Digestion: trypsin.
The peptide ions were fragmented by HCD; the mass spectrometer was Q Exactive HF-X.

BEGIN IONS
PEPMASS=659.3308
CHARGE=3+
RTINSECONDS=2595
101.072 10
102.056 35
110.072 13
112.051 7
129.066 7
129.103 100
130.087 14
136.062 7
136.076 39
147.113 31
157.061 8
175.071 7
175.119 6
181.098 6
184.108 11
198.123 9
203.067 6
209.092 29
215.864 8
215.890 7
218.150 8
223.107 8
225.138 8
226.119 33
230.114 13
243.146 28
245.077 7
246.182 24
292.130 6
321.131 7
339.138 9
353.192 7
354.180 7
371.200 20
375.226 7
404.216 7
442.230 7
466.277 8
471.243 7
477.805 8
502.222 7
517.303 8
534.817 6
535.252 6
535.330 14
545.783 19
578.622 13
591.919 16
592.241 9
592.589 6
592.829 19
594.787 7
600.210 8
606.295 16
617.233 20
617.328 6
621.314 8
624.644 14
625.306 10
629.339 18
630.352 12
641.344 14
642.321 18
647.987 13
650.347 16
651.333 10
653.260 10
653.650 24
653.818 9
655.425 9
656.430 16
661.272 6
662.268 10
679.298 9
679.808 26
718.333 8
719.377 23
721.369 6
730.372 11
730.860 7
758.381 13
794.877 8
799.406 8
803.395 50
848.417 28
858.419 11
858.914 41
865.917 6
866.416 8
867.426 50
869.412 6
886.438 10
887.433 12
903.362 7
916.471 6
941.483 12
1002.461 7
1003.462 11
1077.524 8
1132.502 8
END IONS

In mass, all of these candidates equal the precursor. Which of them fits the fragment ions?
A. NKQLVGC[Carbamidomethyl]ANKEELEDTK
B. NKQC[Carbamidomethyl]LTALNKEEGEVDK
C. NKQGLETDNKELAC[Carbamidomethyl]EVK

Pick C, NKQGLETDNKELAC[Carbamidomethyl]EVK. The b and y ions that match come to 5 for A, 5 for B and 17 for C.

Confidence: confident
Peak labels:
| m/z | ion |
|---|---|
| 129.103 | y1-H2O |
| 803.395 | y14++ |
| 867.426 | y15++ |
| 858.914 | y15-NH3++ |
| 102.056 | immonium E |
| 226.119 | b2-NH3 |
| 147.113 | y1 |
| 848.417 | y7 |
| 243.146 | b2 |
| 246.182 | y2 |
| 653.650 | parent-NH3+++ |
| 719.377 | y6 |
| 371.200 | b3 |
| 545.783 | y9++ |
| 606.295 | y5 |
| 130.087 | y1-NH3 |
| 578.622 | y15+++ |
| 858.419 | y15-H2O++ |
| 101.072 | immonium Q |
| 886.438 | b8 |
| 653.818 | y11++ |
| 866.416 | b15++ isotope |
| 621.314 | y16+++ |
| 718.333 | y12++ |
| 225.138 | b2-H2O |
| 794.877 | y14-NH3++ |
| 353.192 | b3-H2O |
| 375.226 | y3 |
| 354.180 | b3-NH3 |
| 594.787 | y10-NH3++ |
| 869.412 | b8-NH3 |
| 721.369 | b13++ |
| 535.252 | y4 |
| 865.917 | b15++ |
Probably mixed in: SNHYDPEEDEEYYRK (3+), giving y3 466.277, b5 617.233, y4 629.339, y5 758.381, y6 887.433, y7 1002.461